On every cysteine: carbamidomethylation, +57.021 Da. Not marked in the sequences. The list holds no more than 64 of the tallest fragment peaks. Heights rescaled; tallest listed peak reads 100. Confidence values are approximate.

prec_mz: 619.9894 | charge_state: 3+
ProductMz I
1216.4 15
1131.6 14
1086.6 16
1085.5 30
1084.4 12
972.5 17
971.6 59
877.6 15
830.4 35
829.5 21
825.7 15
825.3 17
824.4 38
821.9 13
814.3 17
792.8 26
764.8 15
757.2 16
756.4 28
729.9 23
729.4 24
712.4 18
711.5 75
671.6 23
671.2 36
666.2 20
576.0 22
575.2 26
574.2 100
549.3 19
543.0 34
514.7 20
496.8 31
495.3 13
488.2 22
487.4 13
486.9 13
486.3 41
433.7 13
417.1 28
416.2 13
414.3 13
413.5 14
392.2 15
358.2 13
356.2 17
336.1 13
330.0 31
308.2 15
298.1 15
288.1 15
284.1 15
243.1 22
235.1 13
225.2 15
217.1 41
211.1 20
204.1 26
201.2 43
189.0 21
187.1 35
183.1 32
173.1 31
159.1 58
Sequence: LSEAELMIFIHPSQSR
ID confidence: high
Modified residues: none | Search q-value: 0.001 | From protein: DNA-directed RNA polymerase subunit (At1g75670, Q8H1F8) | Residues: 6-21 | Taxon: Arabidopsis thaliana | Neutral mass: 1856.946 Da | Residues the ladder does not order: L1-S2, E5-M7, P12-R16
Peak annotations:
574.2,y5
711.5,y6
824.4,y7
971.6,y8
486.3,y8^2
543.0,y9^2
729.4,y12^2
764.8,y13^2
829.5,y14^2
201.2,b2
330.0,b3
183.1,b2-18
173.1,a2
356.2,y6^2 or y9-18^3
575.2,y5+i
712.4,y6+i
825.3,y7+i
972.5,y8+i

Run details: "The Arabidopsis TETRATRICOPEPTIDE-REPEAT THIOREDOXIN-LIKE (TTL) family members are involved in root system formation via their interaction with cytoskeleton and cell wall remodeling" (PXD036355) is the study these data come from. The sample derives from Arabidopsis thaliana. Experimental condition: material: seedlings (2-week-old); extract: anti-GFP immunoprecipitate. Protein cleavage by trypsin. Which instrument? Orbitrap Fusion. Low-resolution MS/MS; allow 0.5 m/z on fragment masses.